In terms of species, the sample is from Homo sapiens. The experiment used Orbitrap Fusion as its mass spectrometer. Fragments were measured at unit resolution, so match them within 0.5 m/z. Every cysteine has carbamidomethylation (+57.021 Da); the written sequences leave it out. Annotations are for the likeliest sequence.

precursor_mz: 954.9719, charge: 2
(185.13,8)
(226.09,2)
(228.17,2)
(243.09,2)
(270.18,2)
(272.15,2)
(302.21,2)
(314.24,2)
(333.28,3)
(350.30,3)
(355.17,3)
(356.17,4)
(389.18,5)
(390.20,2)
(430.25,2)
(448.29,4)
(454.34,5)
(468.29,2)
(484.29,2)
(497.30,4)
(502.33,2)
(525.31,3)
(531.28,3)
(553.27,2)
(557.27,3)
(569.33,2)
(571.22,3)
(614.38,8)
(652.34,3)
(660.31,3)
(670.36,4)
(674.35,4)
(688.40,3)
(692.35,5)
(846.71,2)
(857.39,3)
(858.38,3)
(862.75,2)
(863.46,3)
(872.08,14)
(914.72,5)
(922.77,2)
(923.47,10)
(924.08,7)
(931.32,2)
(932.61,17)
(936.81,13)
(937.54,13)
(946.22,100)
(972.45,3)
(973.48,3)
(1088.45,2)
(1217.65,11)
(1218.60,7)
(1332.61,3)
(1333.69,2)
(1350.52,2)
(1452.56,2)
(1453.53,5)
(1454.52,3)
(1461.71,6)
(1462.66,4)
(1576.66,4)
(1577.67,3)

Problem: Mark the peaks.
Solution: {"185.13": "y1 +R[Label:13C(6)15N(4)]", "497.30": "y4 +LAQ", "973.48": "y8", "1217.65": "y10 +ML", "1332.61": "y11 +D", "1461.71": "y12 +E", "1576.66": "y13 +D", "872.08": "y14++ +R[Label:13C(6)15N(4)]", "333.28": "b2 +R[Label:13C(6)15N(4)]R[Label:13C(6)15N(4)]", "448.29": "b3 +D", "692.35": "b5 +ED", "430.25": "b3-H2O", "674.35": "b5-H2O", "946.22": "p-H2O++", "1218.60": "y10 13C", "1333.69": "y11 13C", "1462.66": "y12 13C", "1577.67": "y13 13C"}

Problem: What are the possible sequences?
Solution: R[Label:13C(6)15N(4)]R[Label:13C(6)15N(4)]DEDMLYSPELAQR[Label:13C(6)15N(4)]
Estimated confidence: 0.99

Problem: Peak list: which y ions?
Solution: y1, y4, y8, y10, y11, y12, y13 and y14.